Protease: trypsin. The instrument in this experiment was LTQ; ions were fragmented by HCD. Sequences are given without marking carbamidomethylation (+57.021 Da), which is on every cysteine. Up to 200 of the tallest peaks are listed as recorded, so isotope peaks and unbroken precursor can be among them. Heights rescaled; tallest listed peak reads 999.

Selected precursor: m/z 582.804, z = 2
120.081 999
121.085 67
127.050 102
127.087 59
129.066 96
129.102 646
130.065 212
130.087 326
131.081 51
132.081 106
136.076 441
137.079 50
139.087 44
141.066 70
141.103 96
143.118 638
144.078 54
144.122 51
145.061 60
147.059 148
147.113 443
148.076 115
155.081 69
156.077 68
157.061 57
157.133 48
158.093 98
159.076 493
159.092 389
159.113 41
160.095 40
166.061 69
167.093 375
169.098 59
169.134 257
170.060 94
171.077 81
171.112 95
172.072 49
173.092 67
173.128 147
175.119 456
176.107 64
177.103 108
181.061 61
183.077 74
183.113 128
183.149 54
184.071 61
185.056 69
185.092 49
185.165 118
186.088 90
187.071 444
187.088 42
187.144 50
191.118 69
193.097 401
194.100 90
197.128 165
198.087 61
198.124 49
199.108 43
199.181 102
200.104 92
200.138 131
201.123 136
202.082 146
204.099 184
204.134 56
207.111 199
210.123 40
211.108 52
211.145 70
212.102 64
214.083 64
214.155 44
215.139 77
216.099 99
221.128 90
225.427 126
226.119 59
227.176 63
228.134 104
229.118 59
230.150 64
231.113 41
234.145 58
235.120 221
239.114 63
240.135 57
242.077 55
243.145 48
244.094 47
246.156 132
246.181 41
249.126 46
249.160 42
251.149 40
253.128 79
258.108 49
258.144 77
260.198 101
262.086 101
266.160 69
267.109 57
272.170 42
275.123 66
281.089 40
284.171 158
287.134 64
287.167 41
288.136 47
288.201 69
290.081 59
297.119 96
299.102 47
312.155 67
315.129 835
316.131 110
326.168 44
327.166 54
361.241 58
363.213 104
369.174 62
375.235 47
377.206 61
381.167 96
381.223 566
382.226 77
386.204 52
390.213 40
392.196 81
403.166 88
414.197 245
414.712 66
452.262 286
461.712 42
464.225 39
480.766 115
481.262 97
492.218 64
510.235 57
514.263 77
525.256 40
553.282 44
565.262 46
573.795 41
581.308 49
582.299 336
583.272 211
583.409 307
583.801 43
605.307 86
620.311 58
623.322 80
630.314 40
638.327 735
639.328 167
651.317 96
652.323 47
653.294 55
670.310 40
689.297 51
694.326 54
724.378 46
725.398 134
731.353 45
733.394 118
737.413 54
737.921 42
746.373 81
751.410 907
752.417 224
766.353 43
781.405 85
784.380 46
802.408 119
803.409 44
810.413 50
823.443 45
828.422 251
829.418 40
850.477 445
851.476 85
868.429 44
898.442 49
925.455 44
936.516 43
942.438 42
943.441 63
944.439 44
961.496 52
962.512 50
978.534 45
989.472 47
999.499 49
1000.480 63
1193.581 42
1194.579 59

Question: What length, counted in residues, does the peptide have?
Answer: Residues: 11.

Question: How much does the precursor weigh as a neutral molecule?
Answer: The expression (m/z − 1.00728) × 2 evaluates to 1163.593 Da.

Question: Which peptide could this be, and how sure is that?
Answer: DAQVLGEAPHK, probability 99%

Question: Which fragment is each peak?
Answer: y1-H2O = 129.102 | y1-NH3 = 130.087 | y1 = 147.113 | a2 = 159.076 | b2 = 187.071 | int GEA = 258.108 | y2-H2O = 266.160 | y2 = 284.171 | a3 = 287.134 | b3-H2O = 297.119 | b3 = 315.129 | b3+i = 316.131 | y3-H2O = 363.213 | y3 = 381.223 | y3+i = 382.226 | a4 = 386.204 | b4 = 414.197 | y4 = 452.262 | y9-H2O²⁺ = 480.766 | prec-H2O²⁺ = 573.795 | y6-H2O = 620.311 | y6 = 638.327 | y6+i = 639.328 | y7-H2O = 733.394 | y7 = 751.410 | y7+i = 752.417 | b8 = 784.380 | y8 = 850.477 | y8+i = 851.476 | y9 = 978.534 | b10-H2O = 1000.480

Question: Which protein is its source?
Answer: 2,3-bisphosphoglycerate-independent phosphoglycerate mutase 1 (PGM1, O04499), residues 225 to 235 (shared; other genes: 2).

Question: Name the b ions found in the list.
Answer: b2, b3, b4 and b8.

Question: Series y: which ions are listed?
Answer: y1, y2, y3, y4, y6, y7, y8 and y9.

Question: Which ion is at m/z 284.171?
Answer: The m/z 284.171 peak is y2, meaning the last 2 residues (HK), charge 1+.